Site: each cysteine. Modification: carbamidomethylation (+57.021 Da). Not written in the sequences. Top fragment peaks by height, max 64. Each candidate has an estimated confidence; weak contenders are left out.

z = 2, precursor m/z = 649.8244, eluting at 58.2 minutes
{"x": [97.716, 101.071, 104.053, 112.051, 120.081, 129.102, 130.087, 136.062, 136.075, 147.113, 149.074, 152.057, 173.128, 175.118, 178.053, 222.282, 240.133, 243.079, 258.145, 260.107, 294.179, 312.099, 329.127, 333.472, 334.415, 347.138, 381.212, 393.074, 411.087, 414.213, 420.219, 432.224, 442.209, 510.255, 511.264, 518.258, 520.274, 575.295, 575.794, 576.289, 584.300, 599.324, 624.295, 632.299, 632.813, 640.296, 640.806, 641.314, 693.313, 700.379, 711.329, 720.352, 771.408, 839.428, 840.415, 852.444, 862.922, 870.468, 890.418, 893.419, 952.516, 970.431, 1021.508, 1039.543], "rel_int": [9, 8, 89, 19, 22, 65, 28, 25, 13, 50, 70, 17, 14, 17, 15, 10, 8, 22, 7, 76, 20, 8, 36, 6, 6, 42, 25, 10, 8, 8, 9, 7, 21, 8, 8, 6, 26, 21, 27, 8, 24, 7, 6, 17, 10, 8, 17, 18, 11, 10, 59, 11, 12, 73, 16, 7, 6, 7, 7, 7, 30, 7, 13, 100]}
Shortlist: {"MQSIKSNESFK": 0.99}
Monoisotopic mass: 1297.6336 Da; Cleavages seen: 10 of 10; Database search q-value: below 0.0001; Source protein: Thioredoxin family protein (LB359_05375, A0AAW4Y785); Taxon: Staphylococcus aureus
Interpreted peaks: y9 = 1039.543; immonium M = 104.053; b2 = 260.107; y7 = 839.428; y1-H2O = 129.102; y6 = 711.329; y1 = 147.113; b3 = 347.138; b3-H2O = 329.127; y8 = 952.516; y1-NH3 = 130.087; y10-NH3++ = 575.794; y9++ = 520.274; y3 = 381.212; y10++ = 584.300; b2-NH3 = 243.079; immonium F = 120.081; b4-H2O = 442.209; y10-H2O++ = 575.295; y2 = 294.179; parent-NH3++ = 641.314; parent-H2O++ = 640.806; y6-H2O = 693.313; y7++ = 420.219; y9-H2O++ = 511.264; immonium Q = 101.071; y4 = 510.255; y5 = 624.295

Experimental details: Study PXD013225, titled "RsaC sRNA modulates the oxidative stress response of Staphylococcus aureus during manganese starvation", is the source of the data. The material is from Staphylococcus aureus. Protease used: trypsin.